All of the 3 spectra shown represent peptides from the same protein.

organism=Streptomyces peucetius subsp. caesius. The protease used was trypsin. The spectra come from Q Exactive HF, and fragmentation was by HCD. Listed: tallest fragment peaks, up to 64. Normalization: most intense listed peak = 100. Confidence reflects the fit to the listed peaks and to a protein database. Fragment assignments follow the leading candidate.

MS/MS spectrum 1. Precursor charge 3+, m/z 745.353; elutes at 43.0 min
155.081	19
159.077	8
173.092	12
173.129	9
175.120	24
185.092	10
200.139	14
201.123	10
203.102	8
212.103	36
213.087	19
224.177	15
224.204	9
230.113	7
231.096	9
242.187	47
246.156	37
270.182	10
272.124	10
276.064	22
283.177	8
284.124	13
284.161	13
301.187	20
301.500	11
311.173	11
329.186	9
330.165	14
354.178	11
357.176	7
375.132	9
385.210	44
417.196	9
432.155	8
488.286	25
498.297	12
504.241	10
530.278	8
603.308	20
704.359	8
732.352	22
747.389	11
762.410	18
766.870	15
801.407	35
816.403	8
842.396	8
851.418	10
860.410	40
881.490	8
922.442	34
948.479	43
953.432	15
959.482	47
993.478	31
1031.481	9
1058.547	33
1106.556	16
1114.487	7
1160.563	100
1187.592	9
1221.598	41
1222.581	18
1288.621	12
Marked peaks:
- 175.120: y1
- 246.156: y2
- 488.286: y4
- 603.308: y5
- 704.359: y6
- 801.407: y7
- 948.479: y8
- 1160.563: y10
- 953.432: y17 2+
- 1031.481: y19 2+
- 173.092: b2
- 230.113: b3
- 329.186: b4
- 155.081: b2-H2O
- 212.103: b3-H2O
- 311.173: b4-H2O
- 301.187: a4
- 272.124: int GVD
- 330.165: int TDL
- 375.132: int VDC[Carbamidomethyl]
- 432.155: int GVDC[Carbamidomethyl]
Assignment: ATGVDC[Carbamidomethyl]VGDAKPDFPTDLEAR [99%]
Probably mixed in: LSTEVVQEVEEAR, 2+, precursor 744.88. Ions: b2 201.123, y4 504.241, y6 732.352, y7 860.410, y8 959.482, y9 1058.547, y10 1187.592

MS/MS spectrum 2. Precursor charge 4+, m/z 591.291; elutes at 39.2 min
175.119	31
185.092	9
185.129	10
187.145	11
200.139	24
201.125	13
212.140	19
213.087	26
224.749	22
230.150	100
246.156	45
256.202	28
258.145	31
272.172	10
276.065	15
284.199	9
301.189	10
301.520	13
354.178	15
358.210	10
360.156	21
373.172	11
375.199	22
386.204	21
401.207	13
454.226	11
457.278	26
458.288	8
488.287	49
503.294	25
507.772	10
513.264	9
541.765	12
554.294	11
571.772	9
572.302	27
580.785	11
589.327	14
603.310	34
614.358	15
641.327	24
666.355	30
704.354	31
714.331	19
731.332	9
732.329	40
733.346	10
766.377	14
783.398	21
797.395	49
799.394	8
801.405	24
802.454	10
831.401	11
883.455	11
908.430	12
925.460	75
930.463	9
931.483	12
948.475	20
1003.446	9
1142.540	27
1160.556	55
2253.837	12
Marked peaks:
- 175.119: y1
- 246.156: y2
- 375.199: y3
- 488.287: y4
- 603.310: y5
- 704.354: y6
- 801.405: y7
- 401.207: y7 2+
- 948.475: y8
- 1160.556: y10
- 580.785: y10 2+
- 766.377: y14 2+
- 200.139: b2
- 301.189: b3
- 358.210: b4
- 457.278: b5
- 572.302: b6
- 732.329: b7
- 831.401: b8
- 1003.446: b10
- 783.398: y7-H2O
- 930.463: y8-H2O
- 1142.540: y10-H2O
- 571.772: y10-H2O 2+
- 554.294: b6-H2O
- 714.331: b7-H2O
- 641.327: b13-H2O 2+
- 185.092: int PD-CO
- 213.087: int PD
- 258.145: int TGV
- 276.065: int DC[Carbamidomethyl]
- 360.156: int PDF
- 373.172: int TGVD
Assignment: KATGVDC[Carbamidomethyl]VGDAKPDFPTDLEAR [99%]

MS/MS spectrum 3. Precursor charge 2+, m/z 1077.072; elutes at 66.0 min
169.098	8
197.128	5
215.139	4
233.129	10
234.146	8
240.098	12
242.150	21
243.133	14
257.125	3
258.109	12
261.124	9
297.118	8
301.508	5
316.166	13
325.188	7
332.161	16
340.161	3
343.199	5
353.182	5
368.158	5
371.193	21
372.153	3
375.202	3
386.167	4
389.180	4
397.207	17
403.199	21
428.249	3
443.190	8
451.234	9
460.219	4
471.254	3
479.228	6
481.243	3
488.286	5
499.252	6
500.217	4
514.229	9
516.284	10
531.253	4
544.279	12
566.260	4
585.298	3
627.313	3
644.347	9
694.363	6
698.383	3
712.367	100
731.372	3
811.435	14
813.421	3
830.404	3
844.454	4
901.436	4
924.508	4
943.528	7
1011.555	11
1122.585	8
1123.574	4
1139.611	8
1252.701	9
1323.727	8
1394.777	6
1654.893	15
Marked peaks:
- 234.146: y2
- 397.207: y3
- 544.279: y4
- 712.367: y6
- 811.435: y7
- 924.508: y8
- 1011.555: y9
- 1139.611: y10
- 1252.701: y11
- 1323.727: y12
- 1394.777: y13
- 1654.893: y15
- 242.150: b3
- 371.193: b4
- 499.252: b5
- 830.404: b8
- 901.436: b9
- 694.363: y6-H2O
- 1122.585: y10-NH3
- 353.182: b4-H2O
- 481.243: b5-H2O
- 343.199: a4
- 471.254: a5
- 169.098: int PA
- 197.128: int VP
- 215.139: int IE-CO
- 233.129: int PY-CO
- 240.098: int EQ-H2O
- 243.133: int IE
- 258.109: int EQ
- 261.124: int PY
- 316.166: int PAF
- 332.161: int PYA
- 389.180: int QPY
- 403.199: int PYAA
- 428.249: int QSLV
- 460.219: int QPYA
- 479.228: int PAFY
- 516.284: int PYAAI
- 566.260: int PAFYS
Assignment: GAIEQPYAAIQSLVPAFYSK [99%]

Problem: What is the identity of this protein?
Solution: ABC transporter substrate-binding protein (OGH68_23870, A0ABY6IDD0).

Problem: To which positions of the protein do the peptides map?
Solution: GAIEQPYAAIQSLVPAFYSK (288-307), KATGVDCVGDAKPDFPTDLEAR (405-426), ATGVDCVGDAKPDFPTDLEAR (406-426).

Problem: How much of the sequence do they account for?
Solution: The peptides cover 42 of the 538 residues, i.e. 8%.